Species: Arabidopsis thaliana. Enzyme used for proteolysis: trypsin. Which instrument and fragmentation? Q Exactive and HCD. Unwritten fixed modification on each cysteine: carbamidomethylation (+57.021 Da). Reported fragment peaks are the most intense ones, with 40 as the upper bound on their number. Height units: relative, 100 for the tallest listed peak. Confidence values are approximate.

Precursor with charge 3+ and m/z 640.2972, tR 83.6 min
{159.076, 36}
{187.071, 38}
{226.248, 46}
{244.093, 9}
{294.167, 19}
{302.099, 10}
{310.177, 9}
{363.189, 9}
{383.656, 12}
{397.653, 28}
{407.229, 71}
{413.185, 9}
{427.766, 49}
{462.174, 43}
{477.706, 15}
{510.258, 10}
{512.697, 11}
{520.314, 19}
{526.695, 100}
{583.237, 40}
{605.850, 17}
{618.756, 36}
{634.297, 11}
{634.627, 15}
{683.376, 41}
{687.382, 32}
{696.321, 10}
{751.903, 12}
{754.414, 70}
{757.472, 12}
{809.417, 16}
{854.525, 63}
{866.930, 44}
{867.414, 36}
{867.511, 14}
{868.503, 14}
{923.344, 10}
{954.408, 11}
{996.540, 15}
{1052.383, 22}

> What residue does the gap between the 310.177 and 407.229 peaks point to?
The spacing of 97.052 matches proline (P), whose residue mass is 97.053.

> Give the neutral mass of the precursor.
Taking the proton mass 1.00728 off the m/z and then multiplying by 3 gives 1917.870 Da.

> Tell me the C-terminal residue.
It is lysine (K).

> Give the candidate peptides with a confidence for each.
RHS(+79.97)FGEEELAYLPYK
Estimated probability: 99%

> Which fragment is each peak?
mz,ion
159.076,int GE-CO
187.071,int GE
294.167,b2
310.177,y2
363.189,b3-H3PO4
397.653,b6^2+
407.229,y3
413.185,b7-H3PO4^2+
462.174,b7^2+
477.706,b8-H3PO4^2+
510.258,b4-H3PO4
520.314,y4
526.695,b8^2+
583.237,b9^2+
618.756,b10^2+
634.297,p-H2O^3+
634.627,p-NH3^3+
683.376,y5
696.321,b6-H3PO4
754.414,y6
923.344,b7
954.408,b8-H3PO4
996.540,y8
1052.383,b8

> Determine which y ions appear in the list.
y2, y3, y4, y5, y6 and y8.